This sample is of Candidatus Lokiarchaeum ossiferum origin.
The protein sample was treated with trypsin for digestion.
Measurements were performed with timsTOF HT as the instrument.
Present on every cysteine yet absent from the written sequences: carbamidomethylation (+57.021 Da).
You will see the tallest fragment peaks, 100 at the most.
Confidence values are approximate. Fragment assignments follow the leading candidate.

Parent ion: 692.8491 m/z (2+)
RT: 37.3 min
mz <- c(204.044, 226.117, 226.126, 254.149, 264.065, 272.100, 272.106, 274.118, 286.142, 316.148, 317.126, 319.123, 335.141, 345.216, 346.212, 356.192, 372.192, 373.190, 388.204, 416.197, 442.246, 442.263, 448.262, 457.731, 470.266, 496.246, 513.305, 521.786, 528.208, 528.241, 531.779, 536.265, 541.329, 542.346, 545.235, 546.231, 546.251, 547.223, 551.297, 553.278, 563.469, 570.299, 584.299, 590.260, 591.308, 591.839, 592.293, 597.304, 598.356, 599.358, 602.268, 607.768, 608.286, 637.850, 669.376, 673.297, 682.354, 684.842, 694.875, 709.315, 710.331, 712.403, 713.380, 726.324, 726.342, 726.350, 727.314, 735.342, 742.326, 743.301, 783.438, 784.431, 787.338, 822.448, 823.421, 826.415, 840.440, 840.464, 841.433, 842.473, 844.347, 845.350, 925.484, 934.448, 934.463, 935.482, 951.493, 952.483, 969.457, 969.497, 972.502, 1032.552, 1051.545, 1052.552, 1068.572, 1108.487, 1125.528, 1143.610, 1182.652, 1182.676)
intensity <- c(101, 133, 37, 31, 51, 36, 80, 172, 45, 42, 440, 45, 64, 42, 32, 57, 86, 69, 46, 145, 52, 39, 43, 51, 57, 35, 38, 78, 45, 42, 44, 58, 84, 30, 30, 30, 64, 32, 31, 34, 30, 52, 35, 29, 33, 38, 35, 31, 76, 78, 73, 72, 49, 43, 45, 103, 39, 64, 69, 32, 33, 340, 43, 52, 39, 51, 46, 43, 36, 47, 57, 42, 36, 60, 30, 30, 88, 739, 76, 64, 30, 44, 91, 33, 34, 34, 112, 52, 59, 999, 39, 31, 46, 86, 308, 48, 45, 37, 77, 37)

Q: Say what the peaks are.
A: 345.22 y(3) +TPK | 541.33 y(5) +PV | 598.36 y(6) +G | 712.40 y(7) +N | 783.44 y(8) +A | 840.46 y(9) +G | 969.50 y(10) +E | 1068.57 y(11) +V | 204.04 b(1) +[Carbamyl]-C | 317.13 b(2) +L | 416.20 b(3) +V | 545.24 b(4) +E | 602.27 b(5) +G | 673.30 b(6) +A | 787.34 b(7) +N | 844.35 b(8) +G | 822.45 y(9)-H2O | 823.42 y(9)-NH3 | 951.49 y(10)-H2O | 952.48 y(10)-NH3 | 1051.55 y(11)-NH3 | 388.20 a(3) | 254.15 internal GPV | 286.14 internal VEG

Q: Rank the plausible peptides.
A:
1. [Carbamyl]-CLVEGANGPVTPK - 90%

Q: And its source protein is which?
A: Glutamate dehydrogenase (NEF87_004432, A0ABY6HZ48), residues 313 to 325.

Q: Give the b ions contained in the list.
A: b1, b2, b3, b4, b5, b6, b7 and b8.

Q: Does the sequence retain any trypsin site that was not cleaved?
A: There are none.

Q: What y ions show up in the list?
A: y3, y5, y6, y7, y8, y9, y10 and y11.